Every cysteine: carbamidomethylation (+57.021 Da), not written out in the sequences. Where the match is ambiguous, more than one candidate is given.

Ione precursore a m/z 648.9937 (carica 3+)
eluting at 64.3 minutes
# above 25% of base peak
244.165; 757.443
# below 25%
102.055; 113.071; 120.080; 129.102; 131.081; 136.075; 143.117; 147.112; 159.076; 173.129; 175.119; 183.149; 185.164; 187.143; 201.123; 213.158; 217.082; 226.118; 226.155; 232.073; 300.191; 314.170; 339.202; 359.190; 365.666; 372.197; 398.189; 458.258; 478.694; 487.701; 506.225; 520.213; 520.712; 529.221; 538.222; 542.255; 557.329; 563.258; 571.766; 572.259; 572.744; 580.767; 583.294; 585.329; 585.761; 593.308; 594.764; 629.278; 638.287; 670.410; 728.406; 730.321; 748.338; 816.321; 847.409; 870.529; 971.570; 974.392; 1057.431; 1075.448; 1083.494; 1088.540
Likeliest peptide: GTGRPNM[Oxidation]EDTLSIVVDPK (0.99)
Mods: oxidation on M7
Formula: C81H137N23O30S
Precursor error: -1.5 ppm
Bond coverage: 13 of 17
Fragment assignments: 102.055 (E immonium) | 129.102 (y1-H2O) | 131.081 (a2) | 147.112 (y1) | 159.076 (b2) | 173.129 (int LS-CO) | 185.164 (int IV-CO) | 201.123 (int LS) | 213.158 (int IV) | 217.082 (int DT) | 226.155 (y2-H2O) | 244.165 (y2) | 300.191 (int SIV) | 314.170 (int VVD) | 359.190 (y3) | 365.666 (b7 2+) | 372.197 (b4) | 458.258 (y4) | 478.694 (b9-H2O 2+) | 487.701 (b9 2+) | 529.221 (b10-H2O 2+) | 538.222 (b10 2+) | 557.329 (y5) | 583.294 (b6) | 585.761 (b11-H2O 2+) | 594.764 (b11 2+) | 629.278 (b12-H2O 2+) | 638.287 (b12 2+) | 670.410 (y6) | 730.321 (b7) | 757.443 (y7) | 870.529 (y8) | 971.570 (y9) | 974.392 (b9) | 1057.431 (b10-H2O) | 1075.448 (b10)

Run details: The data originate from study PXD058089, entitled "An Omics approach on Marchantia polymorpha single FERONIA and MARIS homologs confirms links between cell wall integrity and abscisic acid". The sample material stems from Marchantia polymorpha. The study compares Marchantia polymorpha knock-down mutants of the FERONIA homolog (Mpfer-1) and the MARIS homolog (Mpmri-1) with wild-type Tak-1 and Tak-2 by transcriptomics and proteomics. It asks how these cell wall integrity components regulate defense and abscisic acid responses. Sample conditions: run type: fraction series; material: thallus with rhizoids; pooled conditions: Tak-1, Tak-2, Mpfer-1, Mpmri-1; extract: strong cation exchange fractionation; fraction: SCX fraction 6. Protein digestion was performed with trypsin. Mass spectrometer Q Exactive Plus, fragmentation HCD.